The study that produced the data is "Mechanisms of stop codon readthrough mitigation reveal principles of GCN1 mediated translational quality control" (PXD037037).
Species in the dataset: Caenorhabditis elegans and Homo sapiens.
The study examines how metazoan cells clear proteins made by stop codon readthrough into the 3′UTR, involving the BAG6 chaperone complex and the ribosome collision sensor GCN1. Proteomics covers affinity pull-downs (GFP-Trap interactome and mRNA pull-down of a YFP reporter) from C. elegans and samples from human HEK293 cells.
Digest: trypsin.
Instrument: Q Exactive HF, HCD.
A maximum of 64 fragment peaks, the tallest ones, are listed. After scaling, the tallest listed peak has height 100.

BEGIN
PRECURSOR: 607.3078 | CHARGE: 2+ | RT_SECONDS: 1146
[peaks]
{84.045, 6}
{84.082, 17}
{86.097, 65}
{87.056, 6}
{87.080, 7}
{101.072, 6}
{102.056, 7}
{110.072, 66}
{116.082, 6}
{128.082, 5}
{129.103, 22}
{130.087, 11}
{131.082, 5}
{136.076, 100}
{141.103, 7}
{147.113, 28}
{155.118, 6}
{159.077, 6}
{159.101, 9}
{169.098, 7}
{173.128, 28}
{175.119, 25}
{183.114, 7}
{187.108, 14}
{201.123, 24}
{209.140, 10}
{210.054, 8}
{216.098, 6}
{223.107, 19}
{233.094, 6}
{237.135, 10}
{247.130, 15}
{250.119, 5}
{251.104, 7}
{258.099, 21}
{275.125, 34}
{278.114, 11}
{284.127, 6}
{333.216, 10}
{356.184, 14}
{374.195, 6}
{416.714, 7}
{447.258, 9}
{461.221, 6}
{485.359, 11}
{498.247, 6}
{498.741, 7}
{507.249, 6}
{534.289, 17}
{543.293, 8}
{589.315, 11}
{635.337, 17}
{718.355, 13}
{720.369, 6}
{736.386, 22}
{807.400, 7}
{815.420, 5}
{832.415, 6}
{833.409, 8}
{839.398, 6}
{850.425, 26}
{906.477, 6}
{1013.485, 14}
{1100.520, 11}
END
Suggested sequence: LSYNTTSNK(+58.01)K, probability 0.75
Precursor neutral mass: 1212.601 Da
Annotation:
147.113: y1
333.216: y2
447.258: y3
534.289: y4
635.337: y5
736.386: y6
850.425: y7
1013.485: y8
507.249: y8²⁺
1100.520: y9
201.123: b2
129.103: y1-H2O
130.087: y1-NH3
832.415: y7-H2O
833.409: y7-NH3
416.714: y7-H2O²⁺
498.247: y8-H2O²⁺
498.741: y8-NH3²⁺
183.114: b2-H2O
173.128: a2
216.098: int(NT)
223.107: int(SY-CO)
233.094: int(SY-H2O)
250.119: int(YN-CO)
251.104: int(SY)
278.114: int(YN)
84.082: immonium K-NH3
86.097: immonium L/I
87.056: immonium N
136.076: immonium Y